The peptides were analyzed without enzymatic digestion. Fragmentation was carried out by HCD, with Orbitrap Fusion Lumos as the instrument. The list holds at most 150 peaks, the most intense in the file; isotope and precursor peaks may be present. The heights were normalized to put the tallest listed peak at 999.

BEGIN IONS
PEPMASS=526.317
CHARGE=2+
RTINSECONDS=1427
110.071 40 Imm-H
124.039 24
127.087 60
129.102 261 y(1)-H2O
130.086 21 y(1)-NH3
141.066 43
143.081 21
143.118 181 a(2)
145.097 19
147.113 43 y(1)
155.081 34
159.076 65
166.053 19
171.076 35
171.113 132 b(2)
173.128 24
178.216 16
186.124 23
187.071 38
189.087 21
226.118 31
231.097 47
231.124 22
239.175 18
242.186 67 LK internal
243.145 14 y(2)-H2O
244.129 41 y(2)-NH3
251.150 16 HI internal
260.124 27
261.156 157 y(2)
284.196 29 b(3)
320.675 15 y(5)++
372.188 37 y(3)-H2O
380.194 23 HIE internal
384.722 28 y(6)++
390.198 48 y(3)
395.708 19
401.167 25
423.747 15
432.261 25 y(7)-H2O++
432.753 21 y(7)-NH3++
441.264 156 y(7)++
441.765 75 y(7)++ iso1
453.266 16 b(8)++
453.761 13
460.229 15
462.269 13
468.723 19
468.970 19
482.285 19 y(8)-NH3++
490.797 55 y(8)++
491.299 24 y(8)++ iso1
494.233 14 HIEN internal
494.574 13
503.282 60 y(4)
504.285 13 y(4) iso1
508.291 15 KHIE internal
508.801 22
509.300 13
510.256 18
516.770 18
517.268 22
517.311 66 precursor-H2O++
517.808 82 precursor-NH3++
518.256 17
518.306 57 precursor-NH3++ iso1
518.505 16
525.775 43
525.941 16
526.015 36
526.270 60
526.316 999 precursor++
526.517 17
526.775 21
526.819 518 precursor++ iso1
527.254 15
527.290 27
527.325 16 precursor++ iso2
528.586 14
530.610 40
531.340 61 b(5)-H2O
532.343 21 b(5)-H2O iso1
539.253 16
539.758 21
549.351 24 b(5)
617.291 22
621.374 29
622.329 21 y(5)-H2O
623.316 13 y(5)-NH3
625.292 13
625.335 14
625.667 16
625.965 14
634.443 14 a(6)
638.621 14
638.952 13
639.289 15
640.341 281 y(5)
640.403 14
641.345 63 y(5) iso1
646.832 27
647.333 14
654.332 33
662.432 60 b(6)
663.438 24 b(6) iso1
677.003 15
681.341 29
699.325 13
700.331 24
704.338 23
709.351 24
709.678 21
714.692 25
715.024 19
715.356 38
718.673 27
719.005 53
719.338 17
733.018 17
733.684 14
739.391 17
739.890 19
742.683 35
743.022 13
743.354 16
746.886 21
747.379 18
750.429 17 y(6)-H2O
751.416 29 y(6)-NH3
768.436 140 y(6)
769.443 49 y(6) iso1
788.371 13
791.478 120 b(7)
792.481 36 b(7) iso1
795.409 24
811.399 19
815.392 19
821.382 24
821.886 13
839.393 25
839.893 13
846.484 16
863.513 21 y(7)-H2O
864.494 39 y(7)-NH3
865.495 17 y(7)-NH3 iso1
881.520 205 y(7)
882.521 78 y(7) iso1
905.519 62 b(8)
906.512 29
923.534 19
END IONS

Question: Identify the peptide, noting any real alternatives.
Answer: {"AVLKHIENK": "99%"}

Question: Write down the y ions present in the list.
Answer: y1, y2, y3, y4, y5, y6, y7 and y8.